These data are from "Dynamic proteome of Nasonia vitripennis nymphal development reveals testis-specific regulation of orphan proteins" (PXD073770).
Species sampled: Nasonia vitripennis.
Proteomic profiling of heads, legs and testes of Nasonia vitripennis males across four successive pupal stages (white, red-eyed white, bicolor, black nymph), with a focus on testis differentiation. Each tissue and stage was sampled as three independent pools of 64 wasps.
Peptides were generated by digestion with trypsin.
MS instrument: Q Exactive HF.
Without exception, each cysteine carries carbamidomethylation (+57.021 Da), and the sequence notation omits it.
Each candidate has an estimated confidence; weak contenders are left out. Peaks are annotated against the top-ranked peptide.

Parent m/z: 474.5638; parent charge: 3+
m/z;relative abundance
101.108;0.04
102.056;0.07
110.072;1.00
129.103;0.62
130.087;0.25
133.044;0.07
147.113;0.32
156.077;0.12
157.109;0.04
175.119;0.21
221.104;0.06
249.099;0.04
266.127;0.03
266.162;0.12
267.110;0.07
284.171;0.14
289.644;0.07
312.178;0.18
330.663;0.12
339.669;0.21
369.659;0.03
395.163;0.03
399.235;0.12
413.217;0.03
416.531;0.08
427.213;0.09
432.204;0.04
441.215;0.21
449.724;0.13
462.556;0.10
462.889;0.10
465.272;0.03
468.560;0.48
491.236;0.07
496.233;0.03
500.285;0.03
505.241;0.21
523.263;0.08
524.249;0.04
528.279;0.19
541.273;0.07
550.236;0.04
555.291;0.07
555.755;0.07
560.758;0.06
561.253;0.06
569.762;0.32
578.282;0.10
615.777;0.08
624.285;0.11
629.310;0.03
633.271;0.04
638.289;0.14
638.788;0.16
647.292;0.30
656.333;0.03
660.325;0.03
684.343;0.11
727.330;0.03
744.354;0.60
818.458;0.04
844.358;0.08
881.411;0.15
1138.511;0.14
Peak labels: 147.113 is y1; 284.171 is y2; 413.217 is y3; 541.273 is y4; 339.669 is y5++; 399.235 is b3; 528.279 is b4; 744.354 is b6; 881.411 is b7; 441.215 is b7++; 505.241 is b8++; 1138.511 is b9; 569.762 is b9++; 638.289 is b10++; 129.103 is y1-H2O; 130.087 is y1-NH3; 266.162 is y2-H2O; 523.263 is y4-H2O; 524.249 is y4-NH3; 660.325 is y5-H2O; 330.663 is y5-H2O++; 624.285 is y10-H2O++; 727.330 is b6-NH3; 432.204 is b7-H2O++; 496.233 is b8-H2O++; 560.758 is b9-H2O++; 561.253 is b9-NH3++; 500.285 is a4; 468.560 is prec-H2O+++; 249.099 is internal EH-H2O; 266.127 is internal HQ; 267.110 is internal EH; 101.108 is imm. K; 102.056 is imm. E; 110.072 is imm. H; 638.788 is b10++ 13C
Likeliest peptide: RIEETDHQEHK
Confidence in the match: confident
Mods: none | Formula: C58H92N20O22 | Calculated monoisotopic mass: 1420.6695 Da | Precursor mass error: +0.0 ppm | Matched intensity: 73% | From protein: Clathrin heavy chain (100114717, A0A7M7LK07) | Protein's organism: Nasonia vitripennis | Neutral mass: 1420.670 Da | Order not shown by the fragments: R1-E3, T5-D6